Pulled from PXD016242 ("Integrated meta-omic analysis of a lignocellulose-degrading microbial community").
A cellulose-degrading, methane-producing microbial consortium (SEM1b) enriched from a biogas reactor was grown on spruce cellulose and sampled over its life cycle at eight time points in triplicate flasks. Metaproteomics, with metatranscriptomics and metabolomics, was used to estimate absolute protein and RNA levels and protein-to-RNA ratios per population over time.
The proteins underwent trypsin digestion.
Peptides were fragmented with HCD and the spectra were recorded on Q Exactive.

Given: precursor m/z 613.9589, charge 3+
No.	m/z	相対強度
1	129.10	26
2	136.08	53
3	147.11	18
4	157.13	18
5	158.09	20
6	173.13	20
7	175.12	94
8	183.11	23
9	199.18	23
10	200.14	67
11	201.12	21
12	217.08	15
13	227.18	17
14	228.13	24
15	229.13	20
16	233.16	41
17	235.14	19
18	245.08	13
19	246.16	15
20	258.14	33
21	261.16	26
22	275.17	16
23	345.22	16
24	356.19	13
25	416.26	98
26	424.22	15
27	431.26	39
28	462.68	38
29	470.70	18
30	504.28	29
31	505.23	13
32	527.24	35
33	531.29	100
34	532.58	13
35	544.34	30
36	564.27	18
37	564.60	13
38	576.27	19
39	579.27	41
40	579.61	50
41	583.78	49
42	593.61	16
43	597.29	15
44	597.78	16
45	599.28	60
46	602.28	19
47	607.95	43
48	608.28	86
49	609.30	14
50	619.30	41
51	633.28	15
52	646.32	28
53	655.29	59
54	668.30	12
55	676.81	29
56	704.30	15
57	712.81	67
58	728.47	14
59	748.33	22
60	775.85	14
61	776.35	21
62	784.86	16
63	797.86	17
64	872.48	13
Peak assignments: -
Best candidate: unknown
Neutral mass: 1838.855 Da